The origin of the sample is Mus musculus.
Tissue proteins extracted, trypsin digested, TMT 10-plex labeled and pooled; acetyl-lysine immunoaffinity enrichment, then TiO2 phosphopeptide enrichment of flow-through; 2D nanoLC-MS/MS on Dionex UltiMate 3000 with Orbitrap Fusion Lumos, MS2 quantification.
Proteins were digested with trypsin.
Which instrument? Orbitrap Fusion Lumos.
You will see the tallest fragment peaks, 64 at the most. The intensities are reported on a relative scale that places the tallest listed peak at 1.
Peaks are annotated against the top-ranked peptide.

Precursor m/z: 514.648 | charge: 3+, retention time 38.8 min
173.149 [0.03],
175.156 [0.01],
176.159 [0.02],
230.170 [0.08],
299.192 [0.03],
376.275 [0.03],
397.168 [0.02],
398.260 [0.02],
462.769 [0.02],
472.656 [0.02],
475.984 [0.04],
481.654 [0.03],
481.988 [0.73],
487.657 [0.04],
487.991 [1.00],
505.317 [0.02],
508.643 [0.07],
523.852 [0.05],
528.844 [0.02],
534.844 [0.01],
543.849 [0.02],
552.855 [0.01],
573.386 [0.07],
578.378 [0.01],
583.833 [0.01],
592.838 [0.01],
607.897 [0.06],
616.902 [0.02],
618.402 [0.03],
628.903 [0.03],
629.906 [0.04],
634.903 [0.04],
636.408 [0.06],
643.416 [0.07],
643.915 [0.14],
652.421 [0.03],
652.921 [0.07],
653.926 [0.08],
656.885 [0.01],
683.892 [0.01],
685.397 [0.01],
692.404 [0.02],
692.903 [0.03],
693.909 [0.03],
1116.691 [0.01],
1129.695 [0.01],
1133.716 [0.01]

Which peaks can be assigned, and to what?
y1 = 376.275, y2 = 505.317, y3 = 618.402, y5^2+ = 523.852, y6^2+ = 573.386, b1 = 397.168, b4^2+ = 462.769, b6^2+ = 583.833, b2-H3PO4 = 398.260, b6-H3PO4^2+ = 534.844, prec-H3PO4^3+ = 481.988, prec-H2O^3+ = 508.643, intact tag = 230.170

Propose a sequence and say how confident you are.
1. [TMT6plex]-S[Phospho]VAK[TMT6plex]LEK[TMT6plex] [confident, 99%]